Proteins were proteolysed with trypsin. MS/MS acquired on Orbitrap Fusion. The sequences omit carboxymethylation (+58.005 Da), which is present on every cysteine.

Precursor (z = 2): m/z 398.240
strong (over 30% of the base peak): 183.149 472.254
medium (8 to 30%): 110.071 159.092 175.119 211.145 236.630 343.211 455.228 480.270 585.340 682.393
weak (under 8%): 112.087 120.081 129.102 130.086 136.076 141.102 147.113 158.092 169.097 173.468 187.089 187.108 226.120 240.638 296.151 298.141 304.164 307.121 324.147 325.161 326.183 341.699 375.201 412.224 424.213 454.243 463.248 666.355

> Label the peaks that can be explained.
175.119: y1+
304.164: y2+
375.201: y3+
472.254: y4+
236.630: y4++
585.340: y5+
682.393: y6+
341.699: y6++
211.145: b2+
158.092: y1-NH3+
454.243: y4-H2O+
455.228: y4-NH3+
183.149: a2+
141.102: internal PA-CO
169.097: internal PA
298.141: internal PAE
112.087: R-NH3 immonium

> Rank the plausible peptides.
LPLPAER (99%)

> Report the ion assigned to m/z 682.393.
You are looking at y6+ at m/z 682.393, which corresponds to the last 6 residues (PLPAER), charge 1+.

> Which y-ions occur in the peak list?
y1, y2, y3, y4, y5 and y6.